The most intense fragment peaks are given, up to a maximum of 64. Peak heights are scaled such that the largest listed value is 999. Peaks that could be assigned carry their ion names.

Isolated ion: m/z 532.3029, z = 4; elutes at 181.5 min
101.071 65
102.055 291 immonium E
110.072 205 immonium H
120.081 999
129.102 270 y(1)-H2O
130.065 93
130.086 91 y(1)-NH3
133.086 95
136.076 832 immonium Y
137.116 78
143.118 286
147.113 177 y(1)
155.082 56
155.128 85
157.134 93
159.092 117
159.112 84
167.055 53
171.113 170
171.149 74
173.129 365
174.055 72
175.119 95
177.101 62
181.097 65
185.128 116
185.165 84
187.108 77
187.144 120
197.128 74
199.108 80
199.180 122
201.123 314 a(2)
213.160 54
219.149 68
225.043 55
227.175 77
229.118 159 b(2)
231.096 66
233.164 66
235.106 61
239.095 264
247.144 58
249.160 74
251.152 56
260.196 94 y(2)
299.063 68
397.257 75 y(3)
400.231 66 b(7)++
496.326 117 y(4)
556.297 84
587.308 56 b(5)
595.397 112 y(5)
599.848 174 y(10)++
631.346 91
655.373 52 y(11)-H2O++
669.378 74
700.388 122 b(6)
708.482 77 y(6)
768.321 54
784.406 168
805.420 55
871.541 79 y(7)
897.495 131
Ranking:
* IDKTELVEPTEYLVVHLK (confidence 99%)
PTMs: none; Molecular formula: C98H160N22O30; Calculated mass: 2125.1671 Da; Intensity explained: 39%; Bonds covered: 12 of 17; Protein match: Aminopeptidase N (ANPEP, P15144); Location: 150-167; Precursor neutral mass: 2125.182 Da; Order not shown by the fragments: I1-D2, K3-E5, P9-E11

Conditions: Sample organism: Homo sapiens. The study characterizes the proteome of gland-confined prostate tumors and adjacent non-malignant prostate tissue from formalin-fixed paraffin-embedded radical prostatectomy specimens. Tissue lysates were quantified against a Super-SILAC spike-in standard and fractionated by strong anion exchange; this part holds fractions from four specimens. Recorded for this sample: material: prostate tissue (FFPE); method: Super-SILAC spike-in, Q Exactive; extract: whole cell protein extract, FASP, SAX fractionated. Fragmentation by HCD.